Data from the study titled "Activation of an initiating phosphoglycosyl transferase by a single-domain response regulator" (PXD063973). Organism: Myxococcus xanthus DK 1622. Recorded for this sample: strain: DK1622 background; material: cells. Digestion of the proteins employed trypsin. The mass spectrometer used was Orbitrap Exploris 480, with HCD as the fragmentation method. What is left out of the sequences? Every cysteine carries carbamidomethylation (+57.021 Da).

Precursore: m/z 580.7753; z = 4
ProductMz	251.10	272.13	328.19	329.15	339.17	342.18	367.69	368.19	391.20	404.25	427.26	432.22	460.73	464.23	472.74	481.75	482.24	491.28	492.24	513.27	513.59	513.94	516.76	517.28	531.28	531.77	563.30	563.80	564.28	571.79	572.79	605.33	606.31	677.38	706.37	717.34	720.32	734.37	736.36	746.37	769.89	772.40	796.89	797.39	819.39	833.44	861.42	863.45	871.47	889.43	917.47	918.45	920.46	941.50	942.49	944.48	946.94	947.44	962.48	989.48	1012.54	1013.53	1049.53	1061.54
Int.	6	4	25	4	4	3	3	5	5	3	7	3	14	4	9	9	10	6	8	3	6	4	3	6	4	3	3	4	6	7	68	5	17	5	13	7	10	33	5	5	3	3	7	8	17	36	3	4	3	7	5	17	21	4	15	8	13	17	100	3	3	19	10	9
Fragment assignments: y_13(2+) 746.37; y_14(2+) 796.89; y_17(2+) 889.43; y_18(2+) 946.94; b_3 272.13; b_4 329.15; y_8-18 871.47; y_14(2+) M+1 797.39; y_18(2+) M+1 947.44
Peptide call: GDVGVDGGATEETKDEAEVEKGK (prob. 0.90)
PTMs: none
Molecular formula: C94H154N26O42
Calculated mass: 2319.0714 Da
Bond coverage: 6 of 22
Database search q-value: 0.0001
Species: Myxococcus xanthus
Likely also present: GNAVVSDDEVR (2+, m/z 580.78): b_4 342.18; y_6 720.32; y_7 819.39; y_8 918.45